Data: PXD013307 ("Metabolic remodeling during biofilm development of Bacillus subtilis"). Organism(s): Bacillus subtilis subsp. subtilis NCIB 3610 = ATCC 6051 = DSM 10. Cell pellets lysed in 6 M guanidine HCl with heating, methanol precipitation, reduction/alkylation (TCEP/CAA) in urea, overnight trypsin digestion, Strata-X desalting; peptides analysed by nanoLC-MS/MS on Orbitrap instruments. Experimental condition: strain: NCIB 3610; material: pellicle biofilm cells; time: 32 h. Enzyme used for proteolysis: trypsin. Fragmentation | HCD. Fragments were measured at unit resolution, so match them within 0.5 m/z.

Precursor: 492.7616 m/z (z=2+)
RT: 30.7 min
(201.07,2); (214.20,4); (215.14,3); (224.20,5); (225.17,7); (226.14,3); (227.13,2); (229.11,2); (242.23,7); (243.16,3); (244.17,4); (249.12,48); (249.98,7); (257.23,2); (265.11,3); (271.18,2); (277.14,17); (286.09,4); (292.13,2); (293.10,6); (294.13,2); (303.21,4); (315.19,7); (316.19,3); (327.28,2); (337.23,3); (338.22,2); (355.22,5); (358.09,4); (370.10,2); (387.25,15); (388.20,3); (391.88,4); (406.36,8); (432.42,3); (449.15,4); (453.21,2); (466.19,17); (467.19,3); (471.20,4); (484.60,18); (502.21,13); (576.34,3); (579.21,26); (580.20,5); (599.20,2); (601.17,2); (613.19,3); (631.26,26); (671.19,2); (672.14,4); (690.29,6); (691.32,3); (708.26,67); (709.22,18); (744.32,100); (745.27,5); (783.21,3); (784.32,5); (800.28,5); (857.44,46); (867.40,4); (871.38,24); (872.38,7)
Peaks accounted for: y2 at 303.21 | y3 at 466.19 | y4 at 579.21 | y5 at 708.26 | y6 at 871.38 | b2 at 277.14 | y2-NH3 at 286.09 | y3-NH3 at 449.15 | y5-H2O at 690.29 | b4-NH3 at 502.21 | a2 at 249.12 | parent-NH3(2+) at 484.60 | y3 isotope at 467.19 | y4 isotope at 580.20 | y5 isotope at 709.22 | y6 isotope at 872.38
Leading candidate: LYELYQR 99%
Mods: none
Error: +1.0 ppm
Matched intensity: 45%
Cleavages seen: 5 of 6
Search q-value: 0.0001
Measured neutral mass: 983.509 Da
Order taken from the database: Q6-R7